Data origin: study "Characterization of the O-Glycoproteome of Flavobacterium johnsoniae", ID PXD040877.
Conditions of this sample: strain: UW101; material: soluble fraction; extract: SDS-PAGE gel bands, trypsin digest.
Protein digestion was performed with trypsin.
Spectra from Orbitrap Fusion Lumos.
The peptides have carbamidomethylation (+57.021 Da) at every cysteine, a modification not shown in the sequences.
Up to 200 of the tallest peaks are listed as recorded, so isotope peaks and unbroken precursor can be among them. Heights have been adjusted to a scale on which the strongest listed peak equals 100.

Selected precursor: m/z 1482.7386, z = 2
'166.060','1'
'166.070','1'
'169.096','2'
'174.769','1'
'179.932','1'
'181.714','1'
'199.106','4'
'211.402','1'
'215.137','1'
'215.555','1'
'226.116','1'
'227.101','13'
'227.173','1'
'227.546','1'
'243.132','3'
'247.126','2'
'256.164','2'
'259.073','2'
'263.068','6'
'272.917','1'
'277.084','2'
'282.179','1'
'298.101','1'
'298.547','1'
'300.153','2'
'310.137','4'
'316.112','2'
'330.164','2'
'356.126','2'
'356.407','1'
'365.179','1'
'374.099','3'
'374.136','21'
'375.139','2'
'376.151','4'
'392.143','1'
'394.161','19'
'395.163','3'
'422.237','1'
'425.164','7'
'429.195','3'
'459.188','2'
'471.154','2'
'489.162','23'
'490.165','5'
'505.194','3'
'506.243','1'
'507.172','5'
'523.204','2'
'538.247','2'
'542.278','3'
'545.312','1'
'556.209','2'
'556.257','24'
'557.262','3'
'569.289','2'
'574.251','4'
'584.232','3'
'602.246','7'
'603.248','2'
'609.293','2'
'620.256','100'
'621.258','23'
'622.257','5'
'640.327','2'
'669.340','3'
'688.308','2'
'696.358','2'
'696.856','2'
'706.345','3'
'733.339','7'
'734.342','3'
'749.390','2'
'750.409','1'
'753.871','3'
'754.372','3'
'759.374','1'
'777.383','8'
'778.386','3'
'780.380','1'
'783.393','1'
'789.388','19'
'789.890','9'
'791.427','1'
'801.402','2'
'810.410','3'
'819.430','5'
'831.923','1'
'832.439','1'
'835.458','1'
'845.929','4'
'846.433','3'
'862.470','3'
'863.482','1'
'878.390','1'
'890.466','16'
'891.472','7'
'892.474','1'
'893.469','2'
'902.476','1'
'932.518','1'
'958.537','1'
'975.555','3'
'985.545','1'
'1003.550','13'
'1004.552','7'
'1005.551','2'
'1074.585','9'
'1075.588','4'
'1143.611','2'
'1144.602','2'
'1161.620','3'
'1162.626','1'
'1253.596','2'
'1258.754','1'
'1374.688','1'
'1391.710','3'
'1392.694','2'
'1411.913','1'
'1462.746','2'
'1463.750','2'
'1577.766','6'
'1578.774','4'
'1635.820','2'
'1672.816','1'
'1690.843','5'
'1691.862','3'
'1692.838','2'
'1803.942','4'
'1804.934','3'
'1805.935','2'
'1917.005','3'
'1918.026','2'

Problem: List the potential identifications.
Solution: APGVSVEHIIASTEADLIIEGEIPEM[Oxidation]DI
Confidence in the match: 0.99

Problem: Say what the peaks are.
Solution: 169.096 (b2), 199.106 (internal-PE-CO), 215.137 (internal-IE-CO), 226.116 (b3), 227.101 (internal-PE), 227.173 (internal-II), 243.132 (internal-IE), 247.126 (y2), 259.073 (internal-EM[Oxidation]-H2O), 263.068 (internal-M[Oxidation]D), 277.084 (internal-EM[Oxidation]), 298.101 (internal-EAD-H2O), 300.153 (internal-ADL), 316.112 (internal-EAD), 330.164 (y3-CH4SO), 356.126 (internal-PEM[Oxidation]-H2O), 374.136 (internal-PEM[Oxidation]), 375.139 (internal-PEM[Oxidation] M+1), 376.151 (y3-H2O), 394.161 (y3), 395.163 (y3 M+1), 429.195 (internal-EADL), 489.162 (internal-PEM[Oxidation]D), 490.165 (internal-PEM[Oxidation]D M+1), 505.194 (y4-H2O), 523.204 (y4), 556.257 (y5-CH4SO), 557.262 (y5-CH4SO M+1), 569.289 (internal-PGVSVE), 602.246 (y5-H2O), 603.248 (y5-H2O M+1), 620.256 (y5), 621.258 (y5 M+1), 622.257 (y5 M+2), 640.327 (b7), 669.340 (y6-CH4SO), 696.358 (b14^2+), 696.856 (b14^2+ M+1), 733.339 (y6), 734.342 (y6 M+1), 749.390 (a8), 759.374 (b8-H2O), 777.383 (b8), 778.386 (b8 M+1), 780.380 (b16-H2O^2+), 789.388 (b16^2+), 789.890 (b16^2+ M+1), 845.929 (b17^2+), 846.433 (b17^2+ M+1), 862.470 (a9), 863.482 (a9 M+1), 890.466 (b9), 891.472 (b9 M+1), 892.474 (b9 M+2), 893.469 (b18-H2O^2+), 902.476 (b18^2+), 975.555 (a10), 985.545 (b10-H2O), 1003.550 (b10), 1004.552 (b10 M+1), 1005.551 (b10 M+2), 1074.585 (b11), 1075.588 (b11 M+1), 1143.611 (b12-H2O), 1161.620 (b12), 1162.626 (b12 M+1), 1391.710 (b14), 1462.746 (b15), 1463.750 (b15 M+1), 1577.766 (b16), 1578.774 (b16 M+1), 1690.843 (b17), 1803.942 (b18), 1804.934 (b18 M+1), 1805.935 (b18 M+2), 1917.005 (b19)

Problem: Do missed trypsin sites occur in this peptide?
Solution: There are none.

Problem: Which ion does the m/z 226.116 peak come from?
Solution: m/z 226.116: b3, the first 3 residues (APG), charge 1+.